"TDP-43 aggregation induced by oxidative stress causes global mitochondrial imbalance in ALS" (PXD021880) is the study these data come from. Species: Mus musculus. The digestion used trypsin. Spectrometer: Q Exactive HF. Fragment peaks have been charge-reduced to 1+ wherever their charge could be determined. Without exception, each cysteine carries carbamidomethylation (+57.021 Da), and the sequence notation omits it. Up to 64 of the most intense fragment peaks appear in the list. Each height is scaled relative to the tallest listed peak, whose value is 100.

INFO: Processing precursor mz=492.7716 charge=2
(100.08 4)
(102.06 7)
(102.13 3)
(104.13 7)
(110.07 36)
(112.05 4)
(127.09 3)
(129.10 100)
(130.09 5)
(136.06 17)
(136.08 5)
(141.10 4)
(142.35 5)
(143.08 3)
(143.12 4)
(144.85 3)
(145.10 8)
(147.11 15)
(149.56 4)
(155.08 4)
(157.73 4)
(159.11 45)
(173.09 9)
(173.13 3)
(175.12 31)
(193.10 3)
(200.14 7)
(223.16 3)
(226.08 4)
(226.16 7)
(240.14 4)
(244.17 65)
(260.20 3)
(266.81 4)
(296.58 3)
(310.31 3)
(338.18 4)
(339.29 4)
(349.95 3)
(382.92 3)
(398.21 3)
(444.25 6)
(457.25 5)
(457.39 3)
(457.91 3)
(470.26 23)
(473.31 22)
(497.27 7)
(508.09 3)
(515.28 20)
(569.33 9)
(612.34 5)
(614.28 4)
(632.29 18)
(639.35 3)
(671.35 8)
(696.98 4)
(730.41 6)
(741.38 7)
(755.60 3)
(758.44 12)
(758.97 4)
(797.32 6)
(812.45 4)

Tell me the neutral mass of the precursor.
The value is 983.529 Da, the product of (m/z − 1.00728) and 2.

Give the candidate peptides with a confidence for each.
ATDKVPEPK (confidence 99%)

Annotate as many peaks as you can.
102.06 is Imm-E, 129.10 is y1-H2O+, 130.09 is y1-NH3+, 145.10 is a2+, 147.11 is y1+, 155.08 is b2-H2O+, 173.09 is b2+, 226.16 is y2-H2O+, 244.17 is y2+, 398.21 is b4-H2O+, 444.25 is int. TDKV, 457.25 is y8++, 470.26 is y4+, 497.27 is b5-H2O+, 515.28 is b5+, 569.33 is y5+, 612.34 is b6+, 741.38 is b7+, 812.45 is y7+